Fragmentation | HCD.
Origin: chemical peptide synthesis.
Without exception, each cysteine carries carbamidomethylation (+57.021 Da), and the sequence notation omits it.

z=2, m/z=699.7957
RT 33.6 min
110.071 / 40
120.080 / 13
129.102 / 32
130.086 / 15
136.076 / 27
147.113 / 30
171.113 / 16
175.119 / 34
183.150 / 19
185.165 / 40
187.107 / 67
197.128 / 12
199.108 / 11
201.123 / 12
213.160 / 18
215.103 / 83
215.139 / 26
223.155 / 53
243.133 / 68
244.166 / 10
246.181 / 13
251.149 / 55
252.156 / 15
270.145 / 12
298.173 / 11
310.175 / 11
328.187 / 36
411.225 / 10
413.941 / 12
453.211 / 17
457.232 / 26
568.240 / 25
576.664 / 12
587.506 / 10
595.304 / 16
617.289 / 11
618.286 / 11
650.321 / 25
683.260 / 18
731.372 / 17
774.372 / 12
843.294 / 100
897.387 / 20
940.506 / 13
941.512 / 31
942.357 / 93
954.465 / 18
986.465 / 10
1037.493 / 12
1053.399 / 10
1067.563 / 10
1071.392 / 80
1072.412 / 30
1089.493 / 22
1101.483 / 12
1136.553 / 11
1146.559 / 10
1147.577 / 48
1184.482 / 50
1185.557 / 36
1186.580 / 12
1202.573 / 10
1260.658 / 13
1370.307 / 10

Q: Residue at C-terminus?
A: Arginine, symbol R.

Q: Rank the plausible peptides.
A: DVLEVCDDYDR - almost certain

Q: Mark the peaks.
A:
m/z 843.294: y6+
m/z 942.357: y7+
m/z 215.103: b2+
m/z 1071.392: y8+
m/z 243.133: internal LE
m/z 187.107: a2+
m/z 1184.482: y9+
m/z 185.165: internal VL-CO
m/z 328.187: b3+
m/z 175.119: y1+
m/z 136.076: Y immonium
m/z 457.232: b4+
m/z 215.139: internal LE-CO
m/z 568.240: y4+
m/z 683.260: y5+
m/z 213.160: internal VL
m/z 453.211: y3+
m/z 310.175: b3-H2O+
m/z 1053.399: y8-H2O+

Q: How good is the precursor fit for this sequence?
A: That is an error of 0.0 ppm, since the calculated m/z is 699.7957.

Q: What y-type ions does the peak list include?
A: y1, y3, y4, y5, y6, y7, y8 and y9.

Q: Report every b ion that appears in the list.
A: b2, b3 and b4.